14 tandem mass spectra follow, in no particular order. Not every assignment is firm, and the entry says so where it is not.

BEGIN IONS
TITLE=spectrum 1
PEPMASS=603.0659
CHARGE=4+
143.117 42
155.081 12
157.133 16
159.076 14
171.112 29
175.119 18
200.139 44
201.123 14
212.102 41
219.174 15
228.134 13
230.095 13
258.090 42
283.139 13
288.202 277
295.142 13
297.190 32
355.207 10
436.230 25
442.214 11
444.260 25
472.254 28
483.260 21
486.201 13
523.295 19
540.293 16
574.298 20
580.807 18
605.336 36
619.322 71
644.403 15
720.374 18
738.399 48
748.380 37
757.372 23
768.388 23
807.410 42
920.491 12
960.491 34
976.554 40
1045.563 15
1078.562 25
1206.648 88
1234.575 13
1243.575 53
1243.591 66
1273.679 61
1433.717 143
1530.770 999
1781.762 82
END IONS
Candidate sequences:
#1 GPGLFFFLPC[+57.0215]LDTYHK[+14.0157]VDLR (confidence 0.70)
#2 GPGLFFFLPC[+57.0215]LDTYHKVD[+14.0157]LR (confidence 0.15)
Too few site-determining ions to place the modification firmly.
Species: Homo sapiens
Fragment annotation for the leading candidate:
* 175.119 = y1
* 288.202 = y2
* 644.403 = y5
* 523.295 = y8^2
* 580.807 = y9^2
* 1273.679 = y10
* 1433.717 = y11
* 1530.770 = y12
* 155.081 = b2
* 212.102 = b3
* 472.254 = b5
* 619.322 = b6
* 757.372 = y12-17^2
* 960.491 = y15-18^2
* 748.380 = b7-18
* 444.260 = a5
* 143.117 = int. GL-28
* 171.112 = int. GL
* 230.095 = int. PC[+57.0215]-28
* 258.090 = int. PC[+57.0215]
* 295.142 = int. FF
* 442.214 = int. FFF
* 486.201 = int. PC[+57.0215]LD

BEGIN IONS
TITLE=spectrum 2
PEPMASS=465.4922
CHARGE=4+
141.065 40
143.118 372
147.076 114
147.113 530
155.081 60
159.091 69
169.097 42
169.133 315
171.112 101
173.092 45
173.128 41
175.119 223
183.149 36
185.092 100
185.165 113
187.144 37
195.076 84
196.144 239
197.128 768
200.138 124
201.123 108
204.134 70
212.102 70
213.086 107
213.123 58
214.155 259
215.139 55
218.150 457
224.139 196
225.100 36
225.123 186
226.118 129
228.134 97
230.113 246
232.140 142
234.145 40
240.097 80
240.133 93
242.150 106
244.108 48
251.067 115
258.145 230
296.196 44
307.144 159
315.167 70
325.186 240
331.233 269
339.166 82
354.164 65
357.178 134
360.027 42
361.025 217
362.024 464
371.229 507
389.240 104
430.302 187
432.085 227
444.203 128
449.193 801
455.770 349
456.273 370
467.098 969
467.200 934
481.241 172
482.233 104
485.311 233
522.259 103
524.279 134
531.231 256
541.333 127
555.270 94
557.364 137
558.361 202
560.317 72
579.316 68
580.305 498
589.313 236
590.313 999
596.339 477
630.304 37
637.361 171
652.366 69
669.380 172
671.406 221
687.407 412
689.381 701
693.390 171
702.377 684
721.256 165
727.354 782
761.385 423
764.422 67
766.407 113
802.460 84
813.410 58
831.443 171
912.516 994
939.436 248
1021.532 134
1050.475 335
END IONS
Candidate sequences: unknown

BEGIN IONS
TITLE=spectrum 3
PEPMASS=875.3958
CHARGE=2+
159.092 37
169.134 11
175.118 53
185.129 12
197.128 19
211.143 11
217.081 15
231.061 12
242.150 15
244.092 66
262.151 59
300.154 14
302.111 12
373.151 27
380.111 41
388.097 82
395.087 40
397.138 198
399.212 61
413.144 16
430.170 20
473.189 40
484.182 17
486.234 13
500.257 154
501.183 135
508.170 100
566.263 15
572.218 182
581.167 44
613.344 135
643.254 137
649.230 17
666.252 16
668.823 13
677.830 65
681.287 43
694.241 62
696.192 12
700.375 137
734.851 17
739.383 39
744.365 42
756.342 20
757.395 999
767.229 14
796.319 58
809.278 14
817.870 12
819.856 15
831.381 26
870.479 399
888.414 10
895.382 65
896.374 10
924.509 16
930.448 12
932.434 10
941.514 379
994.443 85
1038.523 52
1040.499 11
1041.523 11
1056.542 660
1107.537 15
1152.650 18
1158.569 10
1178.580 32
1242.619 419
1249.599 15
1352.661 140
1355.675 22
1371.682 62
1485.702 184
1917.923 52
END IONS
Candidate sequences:
#1 IC[+47.9847]DQWDALGSLTHSR (confidence 0.90)
Modifications: trioxidation on C2 | Chemical formula: C72H112N22O27S | Explained intensity: 72% | Bond coverage: 13 of 14 | Species: Homo sapiens
Fragment annotation:
* 175.118 = y1
* 262.151 = y2
* 399.212 = y3
* 500.257 = y4
* 613.344 = y5
* 700.375 = y6
* 757.395 = y7
* 870.479 = y8
* 941.514 = y9
* 1056.542 = y10
* 1242.619 = y11
* 1485.702 = y13
* 380.111 = b3
* 508.170 = b4
* 694.241 = b5
* 809.278 = b6
* 739.383 = y7-18
* 1038.523 = y10-18
* 1352.661 = y12-18
* 734.851 = y13-17^2
* 666.252 = a5
* 185.129 = int. AL
* 242.150 = int. ALG
* 244.092 = int. DQ
* 300.154 = int. DAL
* 302.111 = int. WD
* 373.151 = int. WDA
* 395.087 = int. C[+47.9847]DQ
* 430.170 = int. DQW
* 486.234 = int. WDAL
* 581.167 = int. C[+47.9847]DQW
* 159.092 = imm(W)

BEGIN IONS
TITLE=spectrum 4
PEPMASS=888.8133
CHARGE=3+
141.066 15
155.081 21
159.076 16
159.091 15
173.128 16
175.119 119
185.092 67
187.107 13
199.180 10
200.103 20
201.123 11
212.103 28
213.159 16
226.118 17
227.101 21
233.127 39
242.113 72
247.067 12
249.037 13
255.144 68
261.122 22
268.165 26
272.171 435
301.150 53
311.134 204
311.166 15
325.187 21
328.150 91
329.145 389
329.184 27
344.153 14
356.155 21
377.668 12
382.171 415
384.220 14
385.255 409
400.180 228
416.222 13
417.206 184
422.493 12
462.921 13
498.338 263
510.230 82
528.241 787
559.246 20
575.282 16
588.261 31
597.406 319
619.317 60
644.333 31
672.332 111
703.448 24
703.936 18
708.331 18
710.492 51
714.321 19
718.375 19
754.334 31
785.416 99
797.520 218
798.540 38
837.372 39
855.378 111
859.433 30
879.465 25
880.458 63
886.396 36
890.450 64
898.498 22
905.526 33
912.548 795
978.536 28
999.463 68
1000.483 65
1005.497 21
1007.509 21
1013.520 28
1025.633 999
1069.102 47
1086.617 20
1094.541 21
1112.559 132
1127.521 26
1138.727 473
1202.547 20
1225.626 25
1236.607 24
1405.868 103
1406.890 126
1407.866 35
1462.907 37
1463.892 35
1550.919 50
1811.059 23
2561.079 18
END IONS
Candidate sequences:
#1 [+26.0157]-TGGSAQPETPYSGPGLLIDSLVLLPR (confidence 0.90)
Modifications: an acetaldehyde adduct on the N-terminus | Explained intensity: 80% | Bond coverage: 19 of 25 | Species: Homo sapiens
Fragment annotation:
* 175.119 = y1
* 272.171 = y2
* 385.255 = y3
* 498.338 = y4
* 597.406 = y5
* 710.492 = y6
* 797.520 = y7
* 912.548 = y8
* 1025.633 = y9
* 1138.727 = y10
* 1405.868 = y13
* 703.448 = y13^2
* 1462.907 = y14
* 905.526 = y17^2
* 1069.102 = y20^2
* 185.092 = b2
* 242.113 = b3
* 329.145 = b4
* 400.180 = b5
* 528.241 = b6
* 754.334 = b8
* 855.378 = b9
* 255.144 = y2-17
* 311.134 = b4-18
* 382.171 = b5-18
* 510.230 = b6-18
* 837.372 = b9-18
* 301.150 = a4
* 141.066 = int. SA-18
* 155.081 = int. GP
* 159.076 = int. SA
* 173.128 = int. SL-28
* 200.103 = int. AQ
* 201.123 = int. SL
* 212.103 = int. GPG
* 213.159 = int. LV
* 226.118 = int. QP
* 227.101 = int. PE
* 233.127 = int. PY-28
* 261.122 = int. PY
* 268.165 = int. PGL
* 325.187 = int. GPGL
* 328.150 = int. PET
* 344.153 = int. GSAQ
* 559.246 = int. PYSGPG
* 588.261 = int. PETPY

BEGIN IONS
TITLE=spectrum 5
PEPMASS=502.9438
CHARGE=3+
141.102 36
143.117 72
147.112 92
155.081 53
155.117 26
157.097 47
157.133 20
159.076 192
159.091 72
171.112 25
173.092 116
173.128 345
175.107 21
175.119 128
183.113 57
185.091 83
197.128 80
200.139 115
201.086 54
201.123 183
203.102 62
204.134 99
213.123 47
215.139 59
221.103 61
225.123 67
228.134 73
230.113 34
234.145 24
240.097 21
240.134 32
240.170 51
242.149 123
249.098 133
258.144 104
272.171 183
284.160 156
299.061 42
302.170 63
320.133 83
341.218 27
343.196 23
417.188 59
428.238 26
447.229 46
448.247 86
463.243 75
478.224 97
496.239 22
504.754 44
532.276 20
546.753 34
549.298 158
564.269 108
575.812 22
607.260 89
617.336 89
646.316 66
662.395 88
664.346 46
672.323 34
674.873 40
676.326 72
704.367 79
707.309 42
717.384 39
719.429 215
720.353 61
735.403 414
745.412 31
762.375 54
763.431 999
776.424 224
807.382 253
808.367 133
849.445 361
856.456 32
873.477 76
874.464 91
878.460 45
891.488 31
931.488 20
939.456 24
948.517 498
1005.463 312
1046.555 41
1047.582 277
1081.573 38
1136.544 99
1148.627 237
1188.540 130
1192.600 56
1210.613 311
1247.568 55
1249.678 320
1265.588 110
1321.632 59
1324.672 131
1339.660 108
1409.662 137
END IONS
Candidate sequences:
#1 SAVTTVVNPK[+14.0157]YEGK (confidence 0.85)
Modifications: methylation on K10 | Chemical formula: C67H111N17O22 | Explained intensity: 28% | Bond coverage: 10 of 13 | Species: Homo sapiens
Fragment annotation:
* 147.112 = y1
* 204.134 = y2
* 496.239 = y4
* 735.403 = y6
* 849.445 = y7
* 948.517 = y8
* 1047.582 = y9
* 1148.627 = y10
* 1249.678 = y11
* 674.873 = y12^2
* 159.076 = b2
* 258.144 = b3
* 478.224 = y4-18
* 717.384 = y6-18
* 931.488 = y8-17
* 240.134 = b3-18
* 284.160 = int. VTT-18
* 302.170 = int. VTT
* 532.276 = int. PK[+14.0157]YE

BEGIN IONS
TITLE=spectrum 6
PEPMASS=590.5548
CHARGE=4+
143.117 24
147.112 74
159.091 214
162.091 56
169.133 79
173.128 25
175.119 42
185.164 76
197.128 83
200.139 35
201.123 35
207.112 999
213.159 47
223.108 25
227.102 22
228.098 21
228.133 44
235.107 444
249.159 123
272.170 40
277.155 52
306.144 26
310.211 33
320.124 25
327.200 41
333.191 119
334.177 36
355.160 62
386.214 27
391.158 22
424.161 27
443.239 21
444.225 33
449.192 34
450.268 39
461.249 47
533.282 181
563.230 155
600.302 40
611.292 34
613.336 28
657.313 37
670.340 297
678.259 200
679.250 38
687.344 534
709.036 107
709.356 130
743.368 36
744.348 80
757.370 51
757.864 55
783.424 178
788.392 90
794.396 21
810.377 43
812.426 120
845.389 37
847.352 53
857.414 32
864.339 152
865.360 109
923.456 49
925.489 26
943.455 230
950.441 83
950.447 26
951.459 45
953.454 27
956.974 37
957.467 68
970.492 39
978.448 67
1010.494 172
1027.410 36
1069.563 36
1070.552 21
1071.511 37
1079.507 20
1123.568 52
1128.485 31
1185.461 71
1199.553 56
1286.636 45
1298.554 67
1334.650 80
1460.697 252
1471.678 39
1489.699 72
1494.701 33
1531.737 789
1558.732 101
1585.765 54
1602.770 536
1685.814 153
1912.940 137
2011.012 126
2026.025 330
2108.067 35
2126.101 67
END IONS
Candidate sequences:
#1 SFVLNLGK[+14.0157]DSNNLC[+57.0215]LHFNPR (confidence 0.65)
#2 SFVLNLGKD[+14.0157]SNNLC[+57.0215]LHFNPR (confidence 0.15)
Too few site-determining ions to place the modification firmly.
Fragment annotation for the leading candidate:
* 175.119 = y1
* 272.170 = y2
* 386.214 = y3
* 533.282 = y4
* 670.340 = y5
* 783.424 = y6
* 943.455 = y7
* 1685.814 = y14
* 600.302 = y15^3
* 1912.940 = y16
* 956.974 = y16^2
* 2026.025 = y17
* 709.036 = y18^3
* 235.107 = b2
* 334.177 = b3
* 2108.067 = y18-17
* 1286.636 = b12-17
* 207.112 = a2
* 327.200 = int. VLN
* 957.467 = y16^2 13C

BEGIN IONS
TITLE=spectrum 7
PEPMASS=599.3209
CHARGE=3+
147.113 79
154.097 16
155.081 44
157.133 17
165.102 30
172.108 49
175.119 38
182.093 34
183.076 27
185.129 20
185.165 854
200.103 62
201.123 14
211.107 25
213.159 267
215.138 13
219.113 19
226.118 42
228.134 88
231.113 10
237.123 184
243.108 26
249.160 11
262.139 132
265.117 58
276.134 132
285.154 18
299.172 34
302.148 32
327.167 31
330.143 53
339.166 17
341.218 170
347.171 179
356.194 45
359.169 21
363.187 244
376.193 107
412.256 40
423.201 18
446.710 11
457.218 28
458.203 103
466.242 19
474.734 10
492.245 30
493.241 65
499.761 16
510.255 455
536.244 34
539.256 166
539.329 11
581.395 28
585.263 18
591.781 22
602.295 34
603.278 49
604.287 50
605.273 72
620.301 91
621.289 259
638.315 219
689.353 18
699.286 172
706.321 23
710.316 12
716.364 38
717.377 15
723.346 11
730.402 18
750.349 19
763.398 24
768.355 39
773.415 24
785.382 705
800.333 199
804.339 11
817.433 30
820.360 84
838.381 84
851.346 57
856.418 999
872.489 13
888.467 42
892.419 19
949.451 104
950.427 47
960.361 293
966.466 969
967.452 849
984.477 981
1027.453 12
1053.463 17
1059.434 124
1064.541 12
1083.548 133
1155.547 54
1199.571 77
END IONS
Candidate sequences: unknown

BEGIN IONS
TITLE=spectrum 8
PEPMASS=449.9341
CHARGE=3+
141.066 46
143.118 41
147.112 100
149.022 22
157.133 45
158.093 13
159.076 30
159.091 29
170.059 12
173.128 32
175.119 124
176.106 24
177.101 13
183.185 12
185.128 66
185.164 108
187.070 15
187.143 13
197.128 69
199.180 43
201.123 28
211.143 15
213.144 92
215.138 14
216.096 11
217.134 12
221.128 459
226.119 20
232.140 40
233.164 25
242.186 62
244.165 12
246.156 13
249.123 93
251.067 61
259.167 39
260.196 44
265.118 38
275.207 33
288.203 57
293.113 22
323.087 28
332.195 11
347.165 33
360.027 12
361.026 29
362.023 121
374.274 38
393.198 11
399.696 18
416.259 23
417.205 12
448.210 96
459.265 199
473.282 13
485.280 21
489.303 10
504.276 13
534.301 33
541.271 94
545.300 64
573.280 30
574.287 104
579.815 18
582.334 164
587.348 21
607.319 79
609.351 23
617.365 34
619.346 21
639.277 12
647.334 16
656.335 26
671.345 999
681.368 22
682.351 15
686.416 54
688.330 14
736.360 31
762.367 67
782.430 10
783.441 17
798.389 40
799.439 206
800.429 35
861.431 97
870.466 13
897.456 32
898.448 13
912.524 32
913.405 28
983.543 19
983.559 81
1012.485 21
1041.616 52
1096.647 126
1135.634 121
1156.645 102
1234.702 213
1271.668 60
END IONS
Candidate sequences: no reliable match

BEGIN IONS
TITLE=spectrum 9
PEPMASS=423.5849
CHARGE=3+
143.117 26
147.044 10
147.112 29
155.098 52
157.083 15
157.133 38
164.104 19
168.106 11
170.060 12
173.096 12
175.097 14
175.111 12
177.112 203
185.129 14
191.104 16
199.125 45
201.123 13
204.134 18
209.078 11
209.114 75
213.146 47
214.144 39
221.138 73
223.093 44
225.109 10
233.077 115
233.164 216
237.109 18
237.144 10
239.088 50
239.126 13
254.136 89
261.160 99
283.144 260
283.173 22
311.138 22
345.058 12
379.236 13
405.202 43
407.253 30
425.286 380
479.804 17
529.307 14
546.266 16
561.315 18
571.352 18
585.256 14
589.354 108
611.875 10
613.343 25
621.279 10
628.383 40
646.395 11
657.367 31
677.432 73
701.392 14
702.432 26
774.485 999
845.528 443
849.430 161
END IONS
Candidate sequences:
#1 YFIAPAK[+14.0157]FLGK (confidence 0.80)
Fragment annotation:
* 147.112 = y1
* 204.134 = y2
* 677.432 = y6
* 774.485 = y7
* 845.528 = y8
* 479.804 = y9^2
* 311.138 = b2
* 379.236 = y7-17^2
* 283.144 = a2
* 157.133 = int. IA-28
* 185.129 = int. IA
* 233.164 = int. FI-28
* 261.160 = int. FI
* 628.383 = int. PAK[+14.0157]FLG

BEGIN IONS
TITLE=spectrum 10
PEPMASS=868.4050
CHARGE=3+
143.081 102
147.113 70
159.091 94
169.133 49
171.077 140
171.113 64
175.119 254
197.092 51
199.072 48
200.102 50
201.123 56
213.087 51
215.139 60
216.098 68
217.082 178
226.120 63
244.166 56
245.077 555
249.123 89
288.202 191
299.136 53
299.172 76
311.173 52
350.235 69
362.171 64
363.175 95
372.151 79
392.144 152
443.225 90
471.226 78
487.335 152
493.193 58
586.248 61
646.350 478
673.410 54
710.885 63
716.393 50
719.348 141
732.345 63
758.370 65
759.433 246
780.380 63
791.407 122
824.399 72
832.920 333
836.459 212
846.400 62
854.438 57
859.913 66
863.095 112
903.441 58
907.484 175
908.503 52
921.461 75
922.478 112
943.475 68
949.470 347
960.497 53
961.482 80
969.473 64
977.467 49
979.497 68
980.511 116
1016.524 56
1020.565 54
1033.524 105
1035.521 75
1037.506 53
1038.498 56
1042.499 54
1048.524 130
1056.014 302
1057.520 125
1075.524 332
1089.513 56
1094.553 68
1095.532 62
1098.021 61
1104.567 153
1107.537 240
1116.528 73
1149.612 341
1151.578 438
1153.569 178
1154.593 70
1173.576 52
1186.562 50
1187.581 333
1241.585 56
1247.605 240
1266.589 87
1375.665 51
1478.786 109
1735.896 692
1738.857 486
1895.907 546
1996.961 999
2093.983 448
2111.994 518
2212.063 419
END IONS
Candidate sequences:
#1 DEFTNTC[+57.0215]AADSEIELAYADVAK[+14.0157]R (confidence 0.85)
Modifications: carbamidomethylation on C7 and methylation on K22 | Chemical formula: C110H171N29O42S | Explained intensity: 43% | Bond coverage: 15 of 22 | Species: Homo sapiens
Fragment annotation:
* 175.119 = y1
* 487.335 = y4
* 673.410 = y6
* 836.459 = y7
* 907.484 = y8
* 1020.565 = y9
* 1149.612 = y10
* 1478.786 = y13
* 832.920 = y15^2
* 1735.896 = y16
* 1895.907 = y17
* 1996.961 = y18
* 1056.014 = y19^2
* 2212.063 = y20
* 245.077 = b2
* 392.144 = b3
* 493.193 = b4
* 824.399 = y15-17^2
* 2093.983 = y19-17
* 1098.021 = y20-17^2
* 217.082 = a2
* 143.081 = int. AA
* 171.113 = int. VA
* 216.098 = int. TN
* 249.123 = int. FT

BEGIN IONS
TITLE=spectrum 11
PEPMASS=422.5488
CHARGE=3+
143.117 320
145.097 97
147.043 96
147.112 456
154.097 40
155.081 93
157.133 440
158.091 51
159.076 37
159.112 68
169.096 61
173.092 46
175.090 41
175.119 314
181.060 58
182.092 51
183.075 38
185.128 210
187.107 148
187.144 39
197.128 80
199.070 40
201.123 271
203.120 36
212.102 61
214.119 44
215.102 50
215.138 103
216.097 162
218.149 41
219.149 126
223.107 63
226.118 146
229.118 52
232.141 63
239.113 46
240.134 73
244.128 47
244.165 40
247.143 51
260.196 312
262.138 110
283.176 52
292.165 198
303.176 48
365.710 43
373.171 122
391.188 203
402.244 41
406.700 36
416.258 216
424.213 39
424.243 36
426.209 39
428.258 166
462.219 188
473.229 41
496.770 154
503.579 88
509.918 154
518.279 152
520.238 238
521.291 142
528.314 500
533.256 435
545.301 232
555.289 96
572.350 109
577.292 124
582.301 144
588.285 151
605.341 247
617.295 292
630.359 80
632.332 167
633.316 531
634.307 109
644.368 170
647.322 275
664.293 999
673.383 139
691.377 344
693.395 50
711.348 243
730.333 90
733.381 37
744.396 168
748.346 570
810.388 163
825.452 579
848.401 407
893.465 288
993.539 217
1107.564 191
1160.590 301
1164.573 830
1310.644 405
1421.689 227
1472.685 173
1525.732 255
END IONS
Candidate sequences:
#1 TGDVYK[+14.0157]C[+57.0215]PVGR (confidence 0.40)
Fragment annotation:
* 175.119 = y1
* 232.141 = y2
* 428.258 = y4
* 588.285 = y5
* 365.710 = y6^2
* 893.465 = y7
* 496.770 = y8^2
* 1107.564 = y9
* 1164.573 = y10
* 159.076 = b2
* 373.171 = b4
* 158.091 = y1-17
* 633.316 = precursor^2

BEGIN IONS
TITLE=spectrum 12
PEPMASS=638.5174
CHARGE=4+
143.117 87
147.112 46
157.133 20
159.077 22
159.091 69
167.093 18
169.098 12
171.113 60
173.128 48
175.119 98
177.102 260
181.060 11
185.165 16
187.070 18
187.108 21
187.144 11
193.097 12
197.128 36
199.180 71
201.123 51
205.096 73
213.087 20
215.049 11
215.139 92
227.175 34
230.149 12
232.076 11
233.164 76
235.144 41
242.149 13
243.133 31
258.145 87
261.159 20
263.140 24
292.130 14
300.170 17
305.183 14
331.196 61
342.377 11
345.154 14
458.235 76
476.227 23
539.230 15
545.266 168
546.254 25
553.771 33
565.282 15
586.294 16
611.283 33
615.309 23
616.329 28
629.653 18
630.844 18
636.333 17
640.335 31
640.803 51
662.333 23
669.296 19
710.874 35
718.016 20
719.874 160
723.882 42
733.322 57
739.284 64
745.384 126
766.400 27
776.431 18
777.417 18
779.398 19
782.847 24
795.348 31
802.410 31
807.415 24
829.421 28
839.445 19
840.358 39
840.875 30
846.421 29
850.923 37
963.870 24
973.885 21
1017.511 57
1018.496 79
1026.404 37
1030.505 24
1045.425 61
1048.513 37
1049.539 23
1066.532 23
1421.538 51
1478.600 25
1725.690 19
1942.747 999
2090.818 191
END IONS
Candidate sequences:
#1 GFSGIFPAC[+57.0215]HPC[+57.0215]H[+57.0215]AC[+57.0215]FGDWDR (confidence 0.35)
Fragment annotation:
* 175.119 = y1
* 476.227 = y3
* 795.348 = y6
* 1026.404 = y8
* 739.284 = y11^2
* 1942.747 = y15
* 1045.425 = y16^2
* 205.096 = b2
* 292.130 = b3
* 177.102 = a2
* 258.145 = int. SGI
* 159.091 = imm(W)

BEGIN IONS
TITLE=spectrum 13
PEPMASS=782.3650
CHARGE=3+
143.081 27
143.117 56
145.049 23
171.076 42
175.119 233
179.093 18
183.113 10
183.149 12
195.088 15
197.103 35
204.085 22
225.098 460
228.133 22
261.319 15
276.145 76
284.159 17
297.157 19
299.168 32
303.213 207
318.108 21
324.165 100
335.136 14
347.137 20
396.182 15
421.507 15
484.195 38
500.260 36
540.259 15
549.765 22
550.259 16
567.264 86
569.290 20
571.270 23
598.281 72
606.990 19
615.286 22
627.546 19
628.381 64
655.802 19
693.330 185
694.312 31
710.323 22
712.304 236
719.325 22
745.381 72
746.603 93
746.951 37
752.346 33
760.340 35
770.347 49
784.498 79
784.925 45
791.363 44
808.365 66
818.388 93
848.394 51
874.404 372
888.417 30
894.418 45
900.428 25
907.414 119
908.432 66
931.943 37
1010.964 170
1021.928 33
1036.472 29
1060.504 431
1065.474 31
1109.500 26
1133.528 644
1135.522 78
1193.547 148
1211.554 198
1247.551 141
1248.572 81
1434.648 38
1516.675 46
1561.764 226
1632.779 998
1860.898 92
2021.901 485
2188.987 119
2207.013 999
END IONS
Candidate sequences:
#1 HSVC[+57.0215]INGKW[+15.9949]NPEVDC[+57.0215]TEKR (confidence 0.40)
Fragment annotation:
* 175.119 = y1
* 303.213 = y2
* 693.330 = y5
* 808.365 = y6
* 907.414 = y7
* 1036.472 = y8
* 1133.528 = y9
* 567.264 = y9^2
* 1247.551 = y10
* 2021.901 = y16
* 225.098 = b2
* 324.165 = b3
* 484.195 = b4
* 549.765 = b9^2
* 1021.928 = b17^2
* 615.286 = y10-18^2
* 197.103 = a2
* 347.137 = int. SVC[+57.0215]

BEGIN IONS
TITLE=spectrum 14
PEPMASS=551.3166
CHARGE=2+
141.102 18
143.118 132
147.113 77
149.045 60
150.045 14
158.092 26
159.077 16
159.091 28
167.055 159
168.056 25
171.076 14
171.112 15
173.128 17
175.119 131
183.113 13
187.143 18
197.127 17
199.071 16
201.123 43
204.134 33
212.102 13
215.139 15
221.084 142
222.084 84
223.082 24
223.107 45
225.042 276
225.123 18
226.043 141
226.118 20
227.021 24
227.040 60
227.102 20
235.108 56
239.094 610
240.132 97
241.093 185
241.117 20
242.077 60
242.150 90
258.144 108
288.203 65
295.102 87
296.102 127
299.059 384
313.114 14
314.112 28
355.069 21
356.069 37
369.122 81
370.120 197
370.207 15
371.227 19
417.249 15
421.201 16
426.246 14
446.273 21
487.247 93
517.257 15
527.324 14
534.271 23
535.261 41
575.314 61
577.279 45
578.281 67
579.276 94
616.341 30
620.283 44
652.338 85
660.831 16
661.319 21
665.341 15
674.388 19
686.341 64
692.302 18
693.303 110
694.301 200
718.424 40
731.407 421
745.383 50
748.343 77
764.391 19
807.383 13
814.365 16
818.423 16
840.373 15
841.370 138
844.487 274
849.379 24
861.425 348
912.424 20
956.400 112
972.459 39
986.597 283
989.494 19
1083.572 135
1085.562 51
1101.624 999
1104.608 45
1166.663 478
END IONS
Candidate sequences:
#1 DK[+14.0157]IGVELTGR (confidence 0.80)
#2 D[+14.0157]KIGVELTGR (confidence 0.05)
Too few site-determining ions to place the modification firmly.
Species: Homo sapiens
Fragment annotation for the leading candidate:
* 175.119 = y1
* 446.273 = y4
* 575.314 = y5
* 674.388 = y6
* 731.407 = y7
* 844.487 = y8
* 986.597 = y9
* 258.144 = b2
* 371.227 = b3
* 527.324 = b5
* 158.092 = y1-17
* 240.132 = b2-18
* 241.117 = b2-17
* 1101.624 = precursor

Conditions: The sample was prepared from Homo sapiens. Cleaved with trypsin. Mass spectrometer: Q Exactive.